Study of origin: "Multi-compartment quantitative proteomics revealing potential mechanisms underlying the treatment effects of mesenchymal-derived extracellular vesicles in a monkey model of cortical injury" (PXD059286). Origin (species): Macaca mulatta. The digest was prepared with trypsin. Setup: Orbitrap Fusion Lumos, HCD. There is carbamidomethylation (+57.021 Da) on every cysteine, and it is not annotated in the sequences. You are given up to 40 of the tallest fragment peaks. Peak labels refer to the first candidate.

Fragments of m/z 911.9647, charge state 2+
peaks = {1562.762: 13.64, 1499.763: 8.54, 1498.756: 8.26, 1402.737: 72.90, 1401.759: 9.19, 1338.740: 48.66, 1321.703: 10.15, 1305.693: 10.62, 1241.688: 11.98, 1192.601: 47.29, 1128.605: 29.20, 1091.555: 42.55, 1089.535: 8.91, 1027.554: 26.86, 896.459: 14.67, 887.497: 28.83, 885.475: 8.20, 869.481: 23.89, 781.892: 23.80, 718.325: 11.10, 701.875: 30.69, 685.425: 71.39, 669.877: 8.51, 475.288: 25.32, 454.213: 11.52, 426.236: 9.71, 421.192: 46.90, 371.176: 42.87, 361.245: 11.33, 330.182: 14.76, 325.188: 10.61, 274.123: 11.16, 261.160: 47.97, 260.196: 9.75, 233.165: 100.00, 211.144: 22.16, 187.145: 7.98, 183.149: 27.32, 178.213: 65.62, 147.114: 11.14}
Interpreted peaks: y1 +K at 147.114; y2 +L at 260.196; y3 +T at 361.245; y4 +N at 475.288; y6 +PI at 685.425; y7 +W(+15.99) at 887.497; y9 +GM(+15.99) at 1091.555; y10 +T at 1192.601; y11 +L at 1305.693; y12 +P at 1402.737; y12^2+ at 701.875; y13 +C at 1562.762; y13^2+ at 781.892; b2 +FI at 261.160; b3 +C at 421.192; y7-H2O at 869.481; y9-CH4SO at 1027.554; y10-CH4SO at 1128.605; y11-CH4SO at 1241.688; y12-CH4SO at 1338.740; y12-CH4SO^2+ at 669.877; a2 at 233.165; internal PL-CO at 183.149; internal PL at 211.144; internal IC at 274.123; internal PIN at 325.188; internal ICP at 371.176; internal PINT at 426.236; internal PLTGM(+15.99)W(+15.99) at 718.325
What it could be:
#1 FICPLTGM(+15.99)W(+15.99)PINTLK [90%]
Elemental formula: C84H131N19O22S2 | Theoretical neutral mass: 1821.9157 Da | Error: -0.5 ppm | Share of listed intensity explained: 84% | Backbone bonds with an ion: 11 of 14 | Observed mass: 1821.915 Da | Order taken from the database: F1-I2, G7-M8, P10-I11